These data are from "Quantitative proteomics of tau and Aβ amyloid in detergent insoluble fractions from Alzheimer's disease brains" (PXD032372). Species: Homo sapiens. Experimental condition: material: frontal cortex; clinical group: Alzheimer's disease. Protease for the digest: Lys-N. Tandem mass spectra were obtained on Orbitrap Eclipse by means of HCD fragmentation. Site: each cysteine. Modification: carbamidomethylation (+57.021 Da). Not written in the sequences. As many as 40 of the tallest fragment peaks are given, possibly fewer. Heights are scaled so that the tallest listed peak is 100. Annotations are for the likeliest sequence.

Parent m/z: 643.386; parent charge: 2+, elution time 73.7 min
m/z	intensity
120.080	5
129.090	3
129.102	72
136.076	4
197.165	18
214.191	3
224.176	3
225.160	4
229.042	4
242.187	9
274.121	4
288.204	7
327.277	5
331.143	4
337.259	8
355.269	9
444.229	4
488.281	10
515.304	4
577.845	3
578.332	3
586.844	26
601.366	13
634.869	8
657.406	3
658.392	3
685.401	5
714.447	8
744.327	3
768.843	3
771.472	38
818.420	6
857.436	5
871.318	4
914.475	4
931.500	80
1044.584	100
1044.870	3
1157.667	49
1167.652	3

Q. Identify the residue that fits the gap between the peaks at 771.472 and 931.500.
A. Between the peaks lies a gap of 160.028, matching cysteine (C) with carbamidomethylation, for which the residue mass is 160.031.

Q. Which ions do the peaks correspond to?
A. 1044.584 -> y9; 931.500 -> y8; 1157.667 -> y10; 771.472 -> y7; 601.366 -> y5; 488.281 -> y4; 355.269 -> b3; 242.187 -> b2; 714.447 -> y6; 634.869 -> parent-NH3²⁺; 337.259 -> b3-H2O; 288.204 -> y2; 327.277 -> a3; 685.401 -> b6; 225.160 -> b2-NH3; 274.121 -> LC internal; 515.304 -> b4; 444.229 -> LLCG internal; 331.143 -> LCG internal; 914.475 -> y8-NH3; 214.191 -> a2; 224.176 -> b2-H2O; 577.845 -> b10²⁺; 657.406 -> a6

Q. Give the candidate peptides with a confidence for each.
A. KLLCGLLAERL
Certainty: high, 99%

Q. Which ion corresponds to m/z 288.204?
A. The ion y2 accounts for m/z 288.204: the last 2 residues (RL), charge 1+.

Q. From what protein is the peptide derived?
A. Macrophage migration inhibitory factor (MIF, P14174), residues 78 to 88.